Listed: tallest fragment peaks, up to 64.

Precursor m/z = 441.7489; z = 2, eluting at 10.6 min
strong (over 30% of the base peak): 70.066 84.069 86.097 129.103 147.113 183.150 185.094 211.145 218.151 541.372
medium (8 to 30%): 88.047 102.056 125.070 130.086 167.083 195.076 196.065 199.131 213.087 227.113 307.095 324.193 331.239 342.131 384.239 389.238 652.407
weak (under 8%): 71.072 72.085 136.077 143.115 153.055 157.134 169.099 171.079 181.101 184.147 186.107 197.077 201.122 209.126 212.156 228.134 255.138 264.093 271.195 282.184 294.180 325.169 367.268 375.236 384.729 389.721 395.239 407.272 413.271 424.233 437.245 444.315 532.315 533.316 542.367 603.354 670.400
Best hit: DPEPLLAK
Conf.: 0.99
Modifications: none
Chemical formula: C40H67N9O13
Calculated monoisotopic mass: 881.4858 Da
Intensity explained: 65%
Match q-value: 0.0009
Protein match: Multiple inositol polyphosphate phosphatase 1 (LOC724619, A0A7M7MSW0)
Residues: 389-396
Organism: Apis mellifera
Neutral mass: 881.483 Da
Order not fixed by the main ion series: none
Peak assignments: 70.066 (immonium P) | 86.097 (immonium L/I) | 102.056 (immonium E) | 129.103 (y1-H2O) | 130.086 (y1-NH3) | 147.113 (y1) | 183.150 (int. PL-CO) | 185.094 (a2) | 195.076 (b2-H2O) | 201.122 (y2-NH3) | 211.145 (int. PL) | 213.087 (b2) | 218.151 (y2) | 271.195 (y5(2+)) | 331.239 (y3) | 342.131 (b3) | 375.236 (y7-H2O(2+)) | 384.239 (y7(2+)) | 437.245 (int. PEPL) | 444.315 (y4) | 541.372 (y5) | 542.367 (y5 M+1) | 652.407 (y6-H2O)

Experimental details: Biological source: Apis mellifera. The sample: material: sperm; time: adult male, 2-3 weeks after emergence; method: MudPIT, strong cation exchange then C18, Agilent QTOF. Proteins were cut into peptides with trypsin.